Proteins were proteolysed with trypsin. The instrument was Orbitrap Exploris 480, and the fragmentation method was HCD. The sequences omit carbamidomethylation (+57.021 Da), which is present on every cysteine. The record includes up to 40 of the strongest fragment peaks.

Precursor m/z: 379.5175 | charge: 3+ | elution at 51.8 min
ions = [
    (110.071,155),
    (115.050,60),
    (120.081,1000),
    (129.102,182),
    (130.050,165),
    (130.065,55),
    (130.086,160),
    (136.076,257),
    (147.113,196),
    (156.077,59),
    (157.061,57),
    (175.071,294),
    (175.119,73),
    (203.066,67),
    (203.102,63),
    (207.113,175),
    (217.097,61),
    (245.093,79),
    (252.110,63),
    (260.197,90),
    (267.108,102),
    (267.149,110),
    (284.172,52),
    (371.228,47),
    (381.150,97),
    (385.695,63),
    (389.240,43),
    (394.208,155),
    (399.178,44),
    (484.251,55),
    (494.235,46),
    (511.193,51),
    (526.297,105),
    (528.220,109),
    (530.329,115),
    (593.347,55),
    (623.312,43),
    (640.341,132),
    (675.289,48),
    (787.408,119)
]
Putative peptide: DSFFNHEIK
Match confidence: 99%
Formula: C52H73N13O16 | Precursor error: +0.7 ppm | Share of listed intensity explained: 68% | Precursor neutral mass: 1135.531 Da
Assignments: 110.071 immonium H, 120.081 immonium F, 129.102 y1-H2O, 130.086 y1-NH3, 147.113 y1, 175.071 a2, 203.066 b2, 252.110 int(NH), 260.197 y2, 267.108 int(HE), 371.228 y3-H2O, 381.150 int(NHE), 385.695 y6-NH3^2, 389.240 y3, 394.208 y6^2, 399.178 int(FNH), 494.235 int(NHEI), 526.297 y4, 528.220 int(FNHE), 623.312 y5-NH3, 640.341 y5, 787.408 y6